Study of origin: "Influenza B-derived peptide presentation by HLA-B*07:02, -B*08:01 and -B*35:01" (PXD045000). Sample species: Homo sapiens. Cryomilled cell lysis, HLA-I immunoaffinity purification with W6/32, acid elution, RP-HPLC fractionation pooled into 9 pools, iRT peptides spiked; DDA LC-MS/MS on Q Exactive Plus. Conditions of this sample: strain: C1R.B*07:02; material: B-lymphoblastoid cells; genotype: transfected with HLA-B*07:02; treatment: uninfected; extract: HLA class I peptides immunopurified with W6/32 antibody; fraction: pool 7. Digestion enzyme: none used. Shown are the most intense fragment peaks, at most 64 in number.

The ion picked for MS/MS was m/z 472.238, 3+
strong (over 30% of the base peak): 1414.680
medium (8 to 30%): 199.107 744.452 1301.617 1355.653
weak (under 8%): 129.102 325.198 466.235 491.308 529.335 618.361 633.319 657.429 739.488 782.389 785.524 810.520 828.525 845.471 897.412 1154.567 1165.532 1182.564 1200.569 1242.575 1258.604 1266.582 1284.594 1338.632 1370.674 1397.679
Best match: RPQREDDRETL
Assignment confidence: 90%
Close rivals: -
Chemical formula: C56H95N21O22 | Theoretical neutral mass: 1413.6961 Da | Protein's organism: Homo sapiens | Stretches of unproven order: P2-D6, R8-E9, T10-L11
Peak assignments: 633.319: y5 | 1258.604: y10 | 782.389: b6 | 897.412: b7 | 1182.564: b9 | 1165.532: b9-NH3 | 1266.582: b10-NH3 | 1154.567: a9 | 466.235: precursor-H2O 3+